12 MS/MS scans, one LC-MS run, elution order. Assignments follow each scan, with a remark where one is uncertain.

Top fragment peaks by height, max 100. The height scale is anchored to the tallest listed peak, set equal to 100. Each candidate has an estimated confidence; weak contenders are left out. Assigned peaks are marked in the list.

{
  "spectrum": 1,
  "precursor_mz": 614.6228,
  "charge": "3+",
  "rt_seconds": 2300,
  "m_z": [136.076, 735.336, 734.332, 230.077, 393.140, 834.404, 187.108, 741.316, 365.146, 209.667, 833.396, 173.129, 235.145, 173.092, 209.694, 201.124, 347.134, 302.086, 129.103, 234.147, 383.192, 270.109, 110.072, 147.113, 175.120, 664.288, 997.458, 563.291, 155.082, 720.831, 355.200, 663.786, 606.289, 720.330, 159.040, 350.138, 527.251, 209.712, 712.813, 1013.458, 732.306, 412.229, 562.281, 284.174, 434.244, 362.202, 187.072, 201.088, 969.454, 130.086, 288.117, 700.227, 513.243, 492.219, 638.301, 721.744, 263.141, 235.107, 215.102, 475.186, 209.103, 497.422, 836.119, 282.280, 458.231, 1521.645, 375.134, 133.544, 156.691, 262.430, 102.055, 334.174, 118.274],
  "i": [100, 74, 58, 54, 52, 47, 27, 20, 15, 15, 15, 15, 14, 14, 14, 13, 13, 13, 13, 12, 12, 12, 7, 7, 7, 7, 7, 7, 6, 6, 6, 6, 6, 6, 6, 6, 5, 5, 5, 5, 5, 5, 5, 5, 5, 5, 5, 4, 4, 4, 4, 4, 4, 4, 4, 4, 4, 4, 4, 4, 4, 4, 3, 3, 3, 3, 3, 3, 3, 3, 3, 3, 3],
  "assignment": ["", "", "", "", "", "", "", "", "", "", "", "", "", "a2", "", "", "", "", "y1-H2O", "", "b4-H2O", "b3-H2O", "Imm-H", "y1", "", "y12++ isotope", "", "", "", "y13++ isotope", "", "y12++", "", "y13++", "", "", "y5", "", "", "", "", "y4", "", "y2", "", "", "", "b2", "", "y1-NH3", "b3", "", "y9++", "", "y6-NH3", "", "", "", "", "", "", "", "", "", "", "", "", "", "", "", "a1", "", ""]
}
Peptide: EASLLDGENQQQDGAHK with an M+2 precursor
ID confidence: fairly high
Mods: none | Measured neutral mass: 1840.847 Da (M+2 peak) | Stretches of unproven order: E1-A2, D6-E8, N9-Q12, G14-A15

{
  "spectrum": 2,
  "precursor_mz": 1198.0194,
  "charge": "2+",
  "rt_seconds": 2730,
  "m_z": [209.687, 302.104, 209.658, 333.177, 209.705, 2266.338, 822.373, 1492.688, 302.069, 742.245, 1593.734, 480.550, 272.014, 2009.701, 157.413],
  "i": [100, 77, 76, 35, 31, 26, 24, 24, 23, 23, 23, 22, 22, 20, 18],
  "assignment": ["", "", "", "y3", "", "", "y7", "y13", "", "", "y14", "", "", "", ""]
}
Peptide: TAENN[+0.9840]GDVTQNSNQVM[+15.9949]NDIGEK
ID confidence: low
Could also be: TAEN[+0.9840]NGDVTQNSNQVM[+15.9949]NDIGEK (very low)
Measured neutral mass: 2394.024 Da

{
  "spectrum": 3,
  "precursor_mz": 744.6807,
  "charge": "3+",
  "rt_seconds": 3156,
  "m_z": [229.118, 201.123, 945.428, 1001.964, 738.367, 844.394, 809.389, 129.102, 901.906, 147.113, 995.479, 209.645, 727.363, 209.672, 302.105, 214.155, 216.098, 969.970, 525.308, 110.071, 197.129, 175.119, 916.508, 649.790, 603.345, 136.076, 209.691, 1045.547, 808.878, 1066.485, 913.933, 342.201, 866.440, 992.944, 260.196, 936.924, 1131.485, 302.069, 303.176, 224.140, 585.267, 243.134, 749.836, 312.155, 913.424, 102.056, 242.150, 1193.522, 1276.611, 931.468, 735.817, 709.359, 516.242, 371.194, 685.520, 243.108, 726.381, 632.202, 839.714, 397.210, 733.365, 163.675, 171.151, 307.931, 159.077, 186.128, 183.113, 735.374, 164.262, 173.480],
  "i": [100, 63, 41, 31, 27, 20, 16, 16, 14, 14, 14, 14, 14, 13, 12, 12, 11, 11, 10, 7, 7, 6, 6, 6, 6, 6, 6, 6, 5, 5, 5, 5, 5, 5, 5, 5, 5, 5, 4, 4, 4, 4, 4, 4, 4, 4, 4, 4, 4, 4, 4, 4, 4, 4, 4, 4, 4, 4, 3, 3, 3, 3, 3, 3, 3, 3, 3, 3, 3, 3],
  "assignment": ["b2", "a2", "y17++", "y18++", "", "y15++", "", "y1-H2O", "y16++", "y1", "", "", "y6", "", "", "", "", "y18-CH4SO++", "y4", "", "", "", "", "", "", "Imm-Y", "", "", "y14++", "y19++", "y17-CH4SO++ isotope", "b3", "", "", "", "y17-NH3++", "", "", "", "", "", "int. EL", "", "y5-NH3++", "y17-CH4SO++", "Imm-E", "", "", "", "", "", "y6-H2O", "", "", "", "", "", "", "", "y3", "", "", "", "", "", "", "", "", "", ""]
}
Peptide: VELSDAGEAEKLM[+15.9949]DSDKYSK with an M+1 precursor
ID confidence: high
Mods: oxidation on M13 | Measured neutral mass: 2231.020 Da (M+1 peak) | Stretches of unproven order: G7-D14, S15-D16, Y18-S19

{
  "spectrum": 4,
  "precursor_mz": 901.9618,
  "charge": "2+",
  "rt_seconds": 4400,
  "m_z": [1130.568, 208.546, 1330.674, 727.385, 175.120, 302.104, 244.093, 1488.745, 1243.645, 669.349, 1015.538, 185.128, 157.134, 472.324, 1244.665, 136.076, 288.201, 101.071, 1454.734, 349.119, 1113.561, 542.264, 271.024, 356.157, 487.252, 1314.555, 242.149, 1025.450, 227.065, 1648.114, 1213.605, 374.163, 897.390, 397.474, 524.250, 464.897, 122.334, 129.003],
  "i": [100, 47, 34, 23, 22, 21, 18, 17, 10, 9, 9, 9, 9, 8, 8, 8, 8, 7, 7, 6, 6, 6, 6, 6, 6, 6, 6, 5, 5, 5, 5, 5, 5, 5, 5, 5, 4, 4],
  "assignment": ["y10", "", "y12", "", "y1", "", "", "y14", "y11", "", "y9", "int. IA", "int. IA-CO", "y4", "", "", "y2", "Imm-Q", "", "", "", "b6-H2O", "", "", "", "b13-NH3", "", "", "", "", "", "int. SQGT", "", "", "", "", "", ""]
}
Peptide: VSQGTSIN[+0.9840]GEEDIAIIR
ID confidence: high
Mods: deamidation on N8 | Measured neutral mass: 1801.909 Da | Stretches of unproven order: V1-Q3, G4-T5, G9-I13, A14-I15

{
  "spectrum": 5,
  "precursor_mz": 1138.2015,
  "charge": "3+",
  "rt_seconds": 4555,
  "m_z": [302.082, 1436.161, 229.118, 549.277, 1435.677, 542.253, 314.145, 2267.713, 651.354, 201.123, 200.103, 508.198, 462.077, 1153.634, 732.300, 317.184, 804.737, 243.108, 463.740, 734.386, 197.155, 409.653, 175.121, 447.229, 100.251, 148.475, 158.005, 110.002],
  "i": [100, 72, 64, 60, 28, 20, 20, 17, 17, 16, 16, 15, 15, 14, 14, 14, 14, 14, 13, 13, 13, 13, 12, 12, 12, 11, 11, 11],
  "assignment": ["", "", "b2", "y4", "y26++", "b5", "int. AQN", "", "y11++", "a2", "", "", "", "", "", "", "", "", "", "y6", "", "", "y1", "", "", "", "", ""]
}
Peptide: VEAQNPQDMTGETGTLGYM[+15.9949]APEVLEGKPYNR with an M+1 precursor
ID confidence: very low
Could also be: VEAQNPQDM[+15.9949]TGETGTLGYMAPEVLEGKPYNR with an M+1 precursor (very low)
The doubt is over which residue is modified.
Measured neutral mass: 3411.583 Da (M+1 peak)

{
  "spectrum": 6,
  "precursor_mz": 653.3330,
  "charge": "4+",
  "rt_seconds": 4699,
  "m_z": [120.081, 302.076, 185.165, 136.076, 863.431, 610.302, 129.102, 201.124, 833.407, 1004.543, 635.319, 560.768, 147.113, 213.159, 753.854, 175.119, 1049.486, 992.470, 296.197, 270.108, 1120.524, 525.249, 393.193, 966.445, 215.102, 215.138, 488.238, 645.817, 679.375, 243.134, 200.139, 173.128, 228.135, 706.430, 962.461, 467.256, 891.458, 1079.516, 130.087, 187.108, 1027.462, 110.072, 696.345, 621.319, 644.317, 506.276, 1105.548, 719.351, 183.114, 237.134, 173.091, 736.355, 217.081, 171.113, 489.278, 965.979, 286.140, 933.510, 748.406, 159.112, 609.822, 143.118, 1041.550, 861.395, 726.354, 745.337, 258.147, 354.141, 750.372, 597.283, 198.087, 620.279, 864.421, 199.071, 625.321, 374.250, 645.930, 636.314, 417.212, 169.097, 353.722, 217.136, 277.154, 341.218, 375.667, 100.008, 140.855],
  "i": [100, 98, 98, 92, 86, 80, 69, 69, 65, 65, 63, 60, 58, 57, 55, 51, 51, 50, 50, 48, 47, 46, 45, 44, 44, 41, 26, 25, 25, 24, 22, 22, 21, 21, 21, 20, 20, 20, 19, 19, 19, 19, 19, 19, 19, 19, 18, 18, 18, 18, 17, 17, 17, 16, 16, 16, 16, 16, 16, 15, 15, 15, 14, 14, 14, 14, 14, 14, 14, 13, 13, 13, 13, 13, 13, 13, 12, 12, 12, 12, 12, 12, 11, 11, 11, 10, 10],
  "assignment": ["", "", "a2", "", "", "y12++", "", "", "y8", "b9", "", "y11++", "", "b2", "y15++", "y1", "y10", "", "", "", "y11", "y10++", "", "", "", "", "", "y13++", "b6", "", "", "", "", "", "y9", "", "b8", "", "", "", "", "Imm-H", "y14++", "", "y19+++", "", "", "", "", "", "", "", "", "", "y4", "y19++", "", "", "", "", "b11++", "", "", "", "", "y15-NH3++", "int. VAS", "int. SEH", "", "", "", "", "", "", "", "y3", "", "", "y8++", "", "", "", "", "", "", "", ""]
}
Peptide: VLSEHLPDLVDTAVASEGGTEDAKR with an M+1 precursor
ID confidence: high
Mods: none | Measured neutral mass: 2609.303 Da (M+1 peak) | Stretches of unproven order: V1-L2, S3-L6, P7-D8, G18-E21, A23-K24

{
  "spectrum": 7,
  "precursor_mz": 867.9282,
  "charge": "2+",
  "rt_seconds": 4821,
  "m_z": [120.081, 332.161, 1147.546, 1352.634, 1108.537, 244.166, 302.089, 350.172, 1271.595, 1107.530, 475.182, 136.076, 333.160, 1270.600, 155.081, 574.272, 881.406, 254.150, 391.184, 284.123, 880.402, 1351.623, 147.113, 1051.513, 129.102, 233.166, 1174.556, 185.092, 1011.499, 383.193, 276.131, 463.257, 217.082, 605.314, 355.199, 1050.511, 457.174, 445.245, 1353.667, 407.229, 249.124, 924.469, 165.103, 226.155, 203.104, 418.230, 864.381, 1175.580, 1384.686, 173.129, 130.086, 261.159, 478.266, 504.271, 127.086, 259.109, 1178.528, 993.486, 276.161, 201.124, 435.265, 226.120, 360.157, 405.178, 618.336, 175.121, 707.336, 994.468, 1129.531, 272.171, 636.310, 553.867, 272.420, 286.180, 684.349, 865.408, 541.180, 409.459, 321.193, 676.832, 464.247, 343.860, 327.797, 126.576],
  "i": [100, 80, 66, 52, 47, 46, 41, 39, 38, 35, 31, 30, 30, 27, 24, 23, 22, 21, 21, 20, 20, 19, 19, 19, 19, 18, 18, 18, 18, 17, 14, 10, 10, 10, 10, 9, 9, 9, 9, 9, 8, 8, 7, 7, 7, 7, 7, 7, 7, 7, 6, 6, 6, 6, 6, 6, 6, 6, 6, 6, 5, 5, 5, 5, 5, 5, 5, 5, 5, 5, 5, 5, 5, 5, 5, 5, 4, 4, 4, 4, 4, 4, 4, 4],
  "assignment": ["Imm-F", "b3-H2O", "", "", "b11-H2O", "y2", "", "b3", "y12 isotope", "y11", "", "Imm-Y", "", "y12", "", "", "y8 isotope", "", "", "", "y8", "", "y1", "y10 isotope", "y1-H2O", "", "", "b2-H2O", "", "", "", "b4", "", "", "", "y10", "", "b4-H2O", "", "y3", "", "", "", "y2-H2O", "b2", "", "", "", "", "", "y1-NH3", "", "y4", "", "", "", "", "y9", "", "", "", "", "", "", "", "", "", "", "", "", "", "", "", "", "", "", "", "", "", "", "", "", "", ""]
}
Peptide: TTFLYGGLGSEEAYPK with an M+2 precursor
ID confidence: high
Mods: none | Measured neutral mass: 1733.842 Da (M+2 peak) | Stretches of unproven order: G9-E12

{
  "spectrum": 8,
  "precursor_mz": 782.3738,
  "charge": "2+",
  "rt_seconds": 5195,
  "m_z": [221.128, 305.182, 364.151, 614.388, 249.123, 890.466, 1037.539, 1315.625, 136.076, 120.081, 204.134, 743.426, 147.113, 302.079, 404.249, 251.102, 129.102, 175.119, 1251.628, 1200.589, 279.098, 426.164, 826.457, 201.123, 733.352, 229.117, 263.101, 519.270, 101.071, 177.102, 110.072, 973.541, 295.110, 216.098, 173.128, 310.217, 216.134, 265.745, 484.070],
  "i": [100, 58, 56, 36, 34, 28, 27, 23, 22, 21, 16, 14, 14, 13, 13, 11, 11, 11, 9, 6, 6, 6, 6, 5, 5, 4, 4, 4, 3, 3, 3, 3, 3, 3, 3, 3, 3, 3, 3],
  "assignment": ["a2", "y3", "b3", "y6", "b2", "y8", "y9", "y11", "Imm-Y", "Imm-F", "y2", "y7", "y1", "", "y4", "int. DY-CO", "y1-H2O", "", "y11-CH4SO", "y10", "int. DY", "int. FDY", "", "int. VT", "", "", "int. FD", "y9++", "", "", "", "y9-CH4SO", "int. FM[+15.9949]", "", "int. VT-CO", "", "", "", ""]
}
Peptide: TFDYFM[+15.9949]EPLVTGK
ID confidence: high
Mods: oxidation on M6 | Measured neutral mass: 1562.733 Da | Cleavage: one end was not made by the enzyme | Stretches of unproven order: T1-F2, P8-L9

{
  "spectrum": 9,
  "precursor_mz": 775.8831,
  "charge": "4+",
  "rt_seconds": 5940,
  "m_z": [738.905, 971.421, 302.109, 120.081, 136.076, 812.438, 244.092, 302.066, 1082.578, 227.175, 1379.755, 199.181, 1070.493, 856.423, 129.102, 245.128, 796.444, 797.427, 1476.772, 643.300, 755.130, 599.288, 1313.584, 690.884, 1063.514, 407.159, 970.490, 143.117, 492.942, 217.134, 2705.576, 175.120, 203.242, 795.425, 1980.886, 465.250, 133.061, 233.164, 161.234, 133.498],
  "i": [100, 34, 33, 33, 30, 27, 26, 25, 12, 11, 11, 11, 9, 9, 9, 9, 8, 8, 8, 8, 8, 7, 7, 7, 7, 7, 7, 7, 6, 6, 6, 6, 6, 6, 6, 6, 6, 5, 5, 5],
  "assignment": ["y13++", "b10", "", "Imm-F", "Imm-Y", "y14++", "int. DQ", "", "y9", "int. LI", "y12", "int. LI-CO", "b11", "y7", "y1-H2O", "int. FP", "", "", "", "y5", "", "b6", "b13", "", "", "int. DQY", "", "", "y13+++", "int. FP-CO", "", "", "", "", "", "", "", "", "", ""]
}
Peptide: GSFGHLGEDAVDQYFPPTVLINVNHNMK with an M+1 precursor
ID confidence: fairly high
Mods: none | Measured neutral mass: 3099.503 Da (M+1 peak) | Stretches of unproven order: G1-L6, G7-A10, D12-Q13, P17-V19, N22-V23, N24-K28

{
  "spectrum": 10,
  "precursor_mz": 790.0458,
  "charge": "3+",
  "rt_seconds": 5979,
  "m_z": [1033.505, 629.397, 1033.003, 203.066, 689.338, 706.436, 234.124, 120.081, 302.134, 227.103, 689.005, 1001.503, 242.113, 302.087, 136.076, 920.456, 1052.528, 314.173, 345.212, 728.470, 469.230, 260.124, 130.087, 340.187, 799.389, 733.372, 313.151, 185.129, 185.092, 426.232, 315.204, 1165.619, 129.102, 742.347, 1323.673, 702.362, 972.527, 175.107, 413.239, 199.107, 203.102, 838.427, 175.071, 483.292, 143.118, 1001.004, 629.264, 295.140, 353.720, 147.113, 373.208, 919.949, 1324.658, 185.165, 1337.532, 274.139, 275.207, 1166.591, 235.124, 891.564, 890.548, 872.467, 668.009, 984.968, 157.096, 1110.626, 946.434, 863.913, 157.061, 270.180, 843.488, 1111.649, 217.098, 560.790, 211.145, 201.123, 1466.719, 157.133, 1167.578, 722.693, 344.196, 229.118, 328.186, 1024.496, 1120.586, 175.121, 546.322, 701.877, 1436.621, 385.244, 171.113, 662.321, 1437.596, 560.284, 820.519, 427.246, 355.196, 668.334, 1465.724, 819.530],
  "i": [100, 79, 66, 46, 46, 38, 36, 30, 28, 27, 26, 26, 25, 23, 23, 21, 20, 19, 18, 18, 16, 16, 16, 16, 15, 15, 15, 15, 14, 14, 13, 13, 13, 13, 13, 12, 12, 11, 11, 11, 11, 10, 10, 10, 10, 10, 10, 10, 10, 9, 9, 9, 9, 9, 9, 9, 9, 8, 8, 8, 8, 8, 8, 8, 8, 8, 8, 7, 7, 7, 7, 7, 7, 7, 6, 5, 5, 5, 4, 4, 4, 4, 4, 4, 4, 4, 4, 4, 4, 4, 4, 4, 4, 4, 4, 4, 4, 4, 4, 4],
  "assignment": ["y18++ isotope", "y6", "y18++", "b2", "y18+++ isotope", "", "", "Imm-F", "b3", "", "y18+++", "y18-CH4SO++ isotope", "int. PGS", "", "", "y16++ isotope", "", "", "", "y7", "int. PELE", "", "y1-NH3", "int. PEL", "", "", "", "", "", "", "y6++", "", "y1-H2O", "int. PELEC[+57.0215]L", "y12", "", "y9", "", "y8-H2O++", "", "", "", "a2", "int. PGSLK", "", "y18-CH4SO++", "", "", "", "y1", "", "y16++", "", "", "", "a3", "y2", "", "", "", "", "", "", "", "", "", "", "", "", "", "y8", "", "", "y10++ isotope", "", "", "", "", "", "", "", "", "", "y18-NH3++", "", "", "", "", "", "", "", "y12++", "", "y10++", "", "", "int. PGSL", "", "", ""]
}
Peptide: SDVPELEC[+57.0215]LGFM[+15.9949]EDVPGSLKK with an M+2 precursor
ID confidence: high
Mods: carbamidomethylation on C8 and oxidation on M12 | Measured neutral mass: 2367.116 Da (M+2 peak) | Stretches of unproven order: S1-D2, P4-E5, L6-L9, G10-F11, P16-L19

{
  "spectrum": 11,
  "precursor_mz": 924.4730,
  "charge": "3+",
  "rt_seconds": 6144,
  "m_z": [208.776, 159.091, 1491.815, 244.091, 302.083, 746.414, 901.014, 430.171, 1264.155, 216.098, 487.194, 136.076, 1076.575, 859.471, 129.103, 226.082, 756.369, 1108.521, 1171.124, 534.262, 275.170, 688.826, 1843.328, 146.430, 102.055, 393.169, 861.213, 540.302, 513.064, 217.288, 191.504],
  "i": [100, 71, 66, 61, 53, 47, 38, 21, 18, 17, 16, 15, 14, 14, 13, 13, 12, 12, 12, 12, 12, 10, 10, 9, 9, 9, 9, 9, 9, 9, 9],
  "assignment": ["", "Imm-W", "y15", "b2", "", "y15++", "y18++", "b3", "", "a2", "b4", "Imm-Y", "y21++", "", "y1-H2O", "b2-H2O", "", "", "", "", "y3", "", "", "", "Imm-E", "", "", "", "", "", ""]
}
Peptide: NEWGMSTYPLVPGHEIVGVVTEVGAK with an M+2 precursor
ID confidence: fairly high
Mods: none | Measured neutral mass: 2770.397 Da (M+2 peak) | Stretches of unproven order: N1-E2, S6-Y8, P9-V11, P12-V23, G24-K26

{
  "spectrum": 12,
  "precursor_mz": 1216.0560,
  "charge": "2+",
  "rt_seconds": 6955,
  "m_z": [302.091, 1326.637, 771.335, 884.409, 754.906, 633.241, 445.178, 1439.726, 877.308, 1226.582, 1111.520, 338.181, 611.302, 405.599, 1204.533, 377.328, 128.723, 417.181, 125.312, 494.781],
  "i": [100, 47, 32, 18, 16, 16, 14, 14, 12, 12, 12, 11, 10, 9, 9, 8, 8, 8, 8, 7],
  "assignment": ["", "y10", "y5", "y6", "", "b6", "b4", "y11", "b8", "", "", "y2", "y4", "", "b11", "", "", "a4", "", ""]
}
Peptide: SPMEGMEDILTNQVIC[+57.0215]C[+57.0215]IYR with an M+2 precursor
ID confidence: high
Mods: carbamidomethylation on C16 and carbamidomethylation on C17 | Measured neutral mass: 2430.097 Da (M+2 peak) | Stretches of unproven order: S1-E4, G5-M6, E7-D8, N12-V14, C17-I18, Y19-R20

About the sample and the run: Sample from Arabidopsis thaliana. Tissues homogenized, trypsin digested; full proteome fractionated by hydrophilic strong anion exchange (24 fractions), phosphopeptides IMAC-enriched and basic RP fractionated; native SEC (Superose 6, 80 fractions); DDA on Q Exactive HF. The sample: strain: Columbia-0; genotype: wild type. Cleaved with trypsin. Recorded with HCD fragmentation (instrument: Q Exactive HF).